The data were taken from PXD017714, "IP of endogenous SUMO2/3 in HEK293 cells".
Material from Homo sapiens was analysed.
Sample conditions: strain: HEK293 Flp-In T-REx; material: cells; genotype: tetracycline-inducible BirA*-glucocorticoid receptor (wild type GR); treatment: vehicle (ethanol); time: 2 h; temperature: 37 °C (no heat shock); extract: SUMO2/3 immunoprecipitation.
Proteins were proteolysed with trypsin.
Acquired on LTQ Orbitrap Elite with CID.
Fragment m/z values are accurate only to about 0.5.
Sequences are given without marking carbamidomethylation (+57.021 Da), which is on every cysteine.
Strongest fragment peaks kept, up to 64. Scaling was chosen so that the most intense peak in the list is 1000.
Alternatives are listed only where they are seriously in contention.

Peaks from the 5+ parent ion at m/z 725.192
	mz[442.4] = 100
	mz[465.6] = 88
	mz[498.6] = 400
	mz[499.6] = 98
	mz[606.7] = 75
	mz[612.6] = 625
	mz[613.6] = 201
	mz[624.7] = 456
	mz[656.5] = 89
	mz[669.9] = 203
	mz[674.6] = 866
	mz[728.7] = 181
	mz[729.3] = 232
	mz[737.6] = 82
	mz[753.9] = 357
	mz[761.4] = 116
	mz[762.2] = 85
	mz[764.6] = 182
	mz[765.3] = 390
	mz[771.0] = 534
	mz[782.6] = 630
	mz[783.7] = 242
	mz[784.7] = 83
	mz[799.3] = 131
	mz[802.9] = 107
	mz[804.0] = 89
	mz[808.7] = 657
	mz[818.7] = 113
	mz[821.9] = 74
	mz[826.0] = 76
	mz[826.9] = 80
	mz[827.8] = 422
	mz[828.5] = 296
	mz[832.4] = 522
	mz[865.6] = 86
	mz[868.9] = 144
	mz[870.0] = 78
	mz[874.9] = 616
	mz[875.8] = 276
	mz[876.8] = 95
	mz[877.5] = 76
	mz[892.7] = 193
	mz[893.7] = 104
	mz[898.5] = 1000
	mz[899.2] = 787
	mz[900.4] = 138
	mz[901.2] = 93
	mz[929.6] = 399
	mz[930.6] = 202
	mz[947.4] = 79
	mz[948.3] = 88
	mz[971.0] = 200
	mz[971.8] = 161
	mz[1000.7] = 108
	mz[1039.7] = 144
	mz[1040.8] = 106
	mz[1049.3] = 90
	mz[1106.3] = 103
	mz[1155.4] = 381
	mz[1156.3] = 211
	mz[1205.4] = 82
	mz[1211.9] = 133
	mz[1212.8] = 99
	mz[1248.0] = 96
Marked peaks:
y8^2: 465.6
y4: 498.6
y4 M+1: 499.6
y5: 612.6
b14^2: 753.9
y7-H2O: 764.6
b22^3: 771.0
y7: 782.6
y7 M+1: 783.7
b23^3: 808.7
b24^3: 832.4
y8: 929.6
y8 M+1: 930.6
y9: 1000.7
b24^2: 1248.0
ID: VIGTLEEVHMPQN[Deamidated]GINHPGITALAQAFAVNPLLR
Confidence in the match: 0.70
Close rivals: VIGTLEEVHMPQ[Deamidated]NGINHPGITALAQAFAVNPLLR - 0.10
Too few site-determining ions to place the modification firmly.